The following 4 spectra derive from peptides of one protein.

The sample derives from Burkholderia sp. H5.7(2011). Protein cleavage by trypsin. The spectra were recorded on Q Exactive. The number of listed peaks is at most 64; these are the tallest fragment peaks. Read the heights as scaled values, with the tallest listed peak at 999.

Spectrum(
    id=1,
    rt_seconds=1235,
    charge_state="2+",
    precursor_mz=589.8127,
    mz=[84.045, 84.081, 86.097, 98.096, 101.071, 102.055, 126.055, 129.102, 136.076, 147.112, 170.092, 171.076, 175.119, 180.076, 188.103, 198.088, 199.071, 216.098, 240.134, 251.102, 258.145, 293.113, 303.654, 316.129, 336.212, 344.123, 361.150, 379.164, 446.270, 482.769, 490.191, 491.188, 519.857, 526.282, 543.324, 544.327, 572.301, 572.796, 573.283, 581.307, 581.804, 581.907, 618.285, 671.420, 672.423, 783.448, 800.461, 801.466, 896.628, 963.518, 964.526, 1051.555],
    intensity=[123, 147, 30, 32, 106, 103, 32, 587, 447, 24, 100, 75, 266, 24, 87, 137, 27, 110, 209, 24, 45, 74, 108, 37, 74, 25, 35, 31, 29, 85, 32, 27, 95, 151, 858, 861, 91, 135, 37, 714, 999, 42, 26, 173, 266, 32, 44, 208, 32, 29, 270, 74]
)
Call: QSYEKPTAVR
Match probability: 99%
Annotation: 84.05 is Imm-E-H2O; 84.08 is Imm-K-NH3; 101.07 is a1; 102.06 is Imm-E; 136.08 is Imm-Y; 175.12 is y1; 188.10 is a2; 198.09 is b2-H2O; 199.07 is b2-NH3; 216.10 is b2; 336.21 is y6++; 361.15 is b3-H2O; 379.16 is b3; 446.27 is y4; 490.19 is b4-H2O; 543.32 is y5; 581.31 is parent-NH3++; 581.80 is parent-NH3++ 13C; 618.29 is b5-H2O; 671.42 is y6; 783.45 is y7-NH3; 800.46 is y7; 963.52 is y8

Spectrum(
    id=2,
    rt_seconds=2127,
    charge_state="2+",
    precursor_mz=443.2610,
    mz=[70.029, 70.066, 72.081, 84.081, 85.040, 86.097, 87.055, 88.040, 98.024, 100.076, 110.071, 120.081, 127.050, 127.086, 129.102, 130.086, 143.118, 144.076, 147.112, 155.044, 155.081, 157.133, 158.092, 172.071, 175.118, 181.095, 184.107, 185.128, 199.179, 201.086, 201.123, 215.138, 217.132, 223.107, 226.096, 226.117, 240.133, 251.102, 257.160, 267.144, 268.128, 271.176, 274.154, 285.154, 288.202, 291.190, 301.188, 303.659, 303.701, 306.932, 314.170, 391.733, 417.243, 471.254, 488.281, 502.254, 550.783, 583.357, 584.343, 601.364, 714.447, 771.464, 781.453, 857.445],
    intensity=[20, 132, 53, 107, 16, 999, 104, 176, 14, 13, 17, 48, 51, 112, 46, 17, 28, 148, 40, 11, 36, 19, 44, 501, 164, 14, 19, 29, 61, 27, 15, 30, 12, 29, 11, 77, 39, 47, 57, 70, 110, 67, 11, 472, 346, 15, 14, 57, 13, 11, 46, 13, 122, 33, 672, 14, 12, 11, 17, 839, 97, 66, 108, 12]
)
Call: NGLIAELR
Match probability: 99%
Annotation: 86.10 is Imm-L/I; 87.06 is a1; 144.08 is a2; 155.04 is b2-NH3; 157.13 is int(IA-CO); 158.09 is y1-NH3; 172.07 is b2; 175.12 is y1; 185.13 is int(IA); 201.09 is int(AE); 257.16 is a3; 267.14 is b3-H2O; 268.13 is b3-NH3; 271.18 is y2-NH3; 285.15 is b3; 288.20 is y2; 301.19 is y5++; 314.17 is int(IAE); 417.24 is y3; 471.25 is y4-NH3; 488.28 is y4; 583.36 is y5-H2O; 584.34 is y5-NH3; 601.36 is y5; 714.45 is y6; 771.46 is y7

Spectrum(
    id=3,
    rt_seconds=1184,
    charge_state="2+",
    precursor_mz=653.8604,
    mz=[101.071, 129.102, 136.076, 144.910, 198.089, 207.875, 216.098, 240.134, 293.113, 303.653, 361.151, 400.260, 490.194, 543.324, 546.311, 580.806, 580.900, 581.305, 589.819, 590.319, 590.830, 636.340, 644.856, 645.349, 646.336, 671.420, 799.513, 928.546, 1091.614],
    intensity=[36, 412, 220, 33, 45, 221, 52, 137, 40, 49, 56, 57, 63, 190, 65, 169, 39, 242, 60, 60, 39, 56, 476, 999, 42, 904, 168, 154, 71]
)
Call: QSYEKPTAVRK
Match probability: 99%
Annotation: 101.07 is a1; 129.10 is y1-H2O; 136.08 is Imm-Y; 198.09 is b2-H2O; 216.10 is b2; 293.11 is int(YE); 361.15 is b3-H2O; 400.26 is y7++; 490.19 is b4-H2O; 546.31 is y9++; 580.81 is b10++; 581.31 is b10++ 13C; 589.82 is y10++; 590.32 is y10++ 13C; 644.86 is parent-H2O++; 645.35 is parent-NH3++; 671.42 is y6; 799.51 is y7; 928.55 is y8; 1091.61 is y9

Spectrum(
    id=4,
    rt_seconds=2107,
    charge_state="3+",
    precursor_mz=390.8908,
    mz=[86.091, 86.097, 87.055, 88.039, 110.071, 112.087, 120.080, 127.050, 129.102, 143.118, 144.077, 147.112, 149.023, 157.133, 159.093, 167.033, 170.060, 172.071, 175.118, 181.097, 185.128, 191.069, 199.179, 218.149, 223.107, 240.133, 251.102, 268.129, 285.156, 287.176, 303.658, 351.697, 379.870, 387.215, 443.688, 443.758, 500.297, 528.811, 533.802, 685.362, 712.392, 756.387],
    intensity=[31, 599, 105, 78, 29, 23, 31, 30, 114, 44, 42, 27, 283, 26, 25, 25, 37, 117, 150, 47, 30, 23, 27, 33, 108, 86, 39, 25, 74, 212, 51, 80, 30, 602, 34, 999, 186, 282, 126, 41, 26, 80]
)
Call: NGLIAELRER
Match probability: 99%
Annotation: 86.10 is Imm-L/I; 87.06 is a1; 112.09 is Imm-R-NH3; 144.08 is a2; 157.13 is int(IA-CO); 172.07 is b2; 175.12 is y1; 185.13 is int(IA); 268.13 is b3-NH3; 285.16 is b3; 287.18 is y4++; 351.70 is y5++; 387.22 is y6++; 443.76 is y7++; 500.30 is y8++; 528.81 is y9++; 685.36 is y5-NH3

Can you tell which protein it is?
30S ribosomal protein S21 (rpsU, Q8VRF1, Burkholderia cepacia).

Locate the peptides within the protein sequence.
NGLIAELR (26-33), NGLIAELRER (26-35), QSYEKPTAVR (36-45), QSYEKPTAVRK (36-46).

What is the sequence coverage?
The protein has 70 residues and they cover 21 of them (30%).